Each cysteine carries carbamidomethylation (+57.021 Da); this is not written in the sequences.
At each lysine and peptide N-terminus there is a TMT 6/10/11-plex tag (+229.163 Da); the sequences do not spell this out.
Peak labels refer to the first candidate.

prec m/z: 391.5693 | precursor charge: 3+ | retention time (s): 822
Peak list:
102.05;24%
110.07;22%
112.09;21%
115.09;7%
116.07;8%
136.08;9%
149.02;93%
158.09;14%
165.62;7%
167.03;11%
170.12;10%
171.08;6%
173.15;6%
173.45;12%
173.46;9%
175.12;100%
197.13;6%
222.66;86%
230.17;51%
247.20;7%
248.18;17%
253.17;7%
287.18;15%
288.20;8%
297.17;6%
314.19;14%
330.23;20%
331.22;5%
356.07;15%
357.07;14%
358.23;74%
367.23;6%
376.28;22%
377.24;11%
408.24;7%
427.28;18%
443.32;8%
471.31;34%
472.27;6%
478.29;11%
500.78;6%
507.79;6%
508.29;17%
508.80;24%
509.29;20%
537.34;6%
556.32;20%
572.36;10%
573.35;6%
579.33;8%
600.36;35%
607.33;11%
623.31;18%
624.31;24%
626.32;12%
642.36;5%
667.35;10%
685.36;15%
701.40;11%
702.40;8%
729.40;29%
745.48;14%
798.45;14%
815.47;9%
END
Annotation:
102.05,imm E
112.09,imm R-NH3
158.09,y1-NH3
175.12,y1
222.66,y3++
230.17,tag ion
287.18,y4++
314.19,y2-NH3
330.23,a1
331.22,y2
358.23,b1
408.24,y6++
427.28,y3-NH3
443.32,a2
471.31,b2
556.32,y4-NH3
572.36,a3
573.35,y4
600.36,b3
685.36,y5-NH3
701.40,a4
702.40,y5
729.40,b4
798.45,y6-NH3
815.47,y6
Sequence: QLEEIRR
Confidence: high
Also possible: none found
Modified residues: only the fixed ones
Formula: C47[13C]4H90N15[15N]O15
Precursor mass error: -1.3 ppm
Share of listed intensity explained: 56%
Bond coverage: 6 of 6
Residues whose order the peaks leave open: none

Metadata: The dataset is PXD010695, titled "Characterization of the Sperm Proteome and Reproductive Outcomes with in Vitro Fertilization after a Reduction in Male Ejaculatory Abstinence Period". The sample is from Homo sapiens. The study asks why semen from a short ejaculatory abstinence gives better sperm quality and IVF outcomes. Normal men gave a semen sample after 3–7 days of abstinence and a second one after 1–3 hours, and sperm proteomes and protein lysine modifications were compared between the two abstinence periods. Experimental condition: material: sperm from semen; clinical group: normal. Peptides were generated by digestion with trypsin. Acquisition details: instrument Orbitrap Fusion, fragmentation HCD.